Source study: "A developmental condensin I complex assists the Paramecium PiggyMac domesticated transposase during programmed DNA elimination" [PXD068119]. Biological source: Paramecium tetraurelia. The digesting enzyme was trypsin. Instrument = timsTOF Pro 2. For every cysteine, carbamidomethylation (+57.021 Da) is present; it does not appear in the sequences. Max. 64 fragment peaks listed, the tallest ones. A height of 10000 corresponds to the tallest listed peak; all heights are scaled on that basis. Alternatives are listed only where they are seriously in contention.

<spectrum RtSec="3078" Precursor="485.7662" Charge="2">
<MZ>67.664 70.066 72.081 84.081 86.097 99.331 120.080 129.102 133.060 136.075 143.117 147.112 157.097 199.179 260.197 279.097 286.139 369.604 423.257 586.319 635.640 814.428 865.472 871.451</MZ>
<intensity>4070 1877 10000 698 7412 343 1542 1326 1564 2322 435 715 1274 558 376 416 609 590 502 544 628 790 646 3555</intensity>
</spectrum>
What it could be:
#1 VGLDYYIK, probability 0.99
Modifications: none
Chemical formula: C47H71N9O13
Calculated monoisotopic mass: 969.5171 Da
Explained intensity: 71%
Cleavages seen: 6 of 7
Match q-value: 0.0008
Measured neutral mass: 969.518 Da
Stretches of unproven order: L3-D4
Matched peaks: 72.081 = Imm-V, 84.081 = Imm-K-17, 86.097 = Imm-L/I, 129.102 = a2, 136.075 = Imm-Y, 147.112 = y1, 157.097 = b2, 260.197 = y2, 279.097 = int(DY), 286.139 = int(GLD), 423.257 = y3, 586.319 = y4, 814.428 = y6, 871.451 = y7